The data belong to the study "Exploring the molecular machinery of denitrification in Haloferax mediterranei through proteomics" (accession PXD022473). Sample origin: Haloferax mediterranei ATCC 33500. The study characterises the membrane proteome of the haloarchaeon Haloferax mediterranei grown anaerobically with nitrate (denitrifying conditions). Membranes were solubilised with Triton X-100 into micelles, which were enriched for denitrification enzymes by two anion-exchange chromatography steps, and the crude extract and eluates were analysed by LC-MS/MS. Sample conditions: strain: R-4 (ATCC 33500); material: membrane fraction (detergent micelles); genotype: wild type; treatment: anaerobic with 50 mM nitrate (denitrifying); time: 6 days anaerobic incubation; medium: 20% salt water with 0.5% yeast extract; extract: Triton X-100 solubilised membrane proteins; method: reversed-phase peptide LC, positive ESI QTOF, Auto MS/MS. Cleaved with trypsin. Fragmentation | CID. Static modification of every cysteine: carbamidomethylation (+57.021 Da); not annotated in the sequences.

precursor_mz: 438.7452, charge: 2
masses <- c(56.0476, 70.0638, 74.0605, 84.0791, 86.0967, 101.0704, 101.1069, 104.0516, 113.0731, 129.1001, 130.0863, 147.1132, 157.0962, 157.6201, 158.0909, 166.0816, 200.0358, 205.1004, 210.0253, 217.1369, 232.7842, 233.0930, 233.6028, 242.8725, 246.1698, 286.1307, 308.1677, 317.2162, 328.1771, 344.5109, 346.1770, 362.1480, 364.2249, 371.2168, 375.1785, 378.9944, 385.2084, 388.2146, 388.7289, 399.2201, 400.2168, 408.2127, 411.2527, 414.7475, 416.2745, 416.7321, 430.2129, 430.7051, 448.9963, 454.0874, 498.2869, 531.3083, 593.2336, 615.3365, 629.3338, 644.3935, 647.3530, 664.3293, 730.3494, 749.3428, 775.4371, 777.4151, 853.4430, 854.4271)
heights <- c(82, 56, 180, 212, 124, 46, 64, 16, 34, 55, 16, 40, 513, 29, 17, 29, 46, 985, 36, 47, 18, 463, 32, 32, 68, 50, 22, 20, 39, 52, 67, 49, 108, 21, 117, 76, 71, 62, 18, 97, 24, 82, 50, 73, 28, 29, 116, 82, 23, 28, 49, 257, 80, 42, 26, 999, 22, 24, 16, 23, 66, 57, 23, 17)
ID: TMLDVAVK (confidence 98%)
PTMs: none | Monoisotopic mass: 875.4786 Da | Error: -3.2 ppm | Share of listed intensity explained: 60% | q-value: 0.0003 | Observed mass: 875.476 Da
Fragment matches:
74.0605 a1
84.0791 immonium K-NH3
86.0967 immonium L/I
101.1069 immonium K
104.0516 immonium M
129.1001 y1-H2O
130.0863 y1-NH3
147.1132 y1
205.1004 a2
233.0930 b2
317.2162 y3
346.1770 b3
385.2084 DVAV internal
388.2146 y7²⁺
399.2201 LDVA internal
531.3083 y5
644.3935 y6
775.4371 y7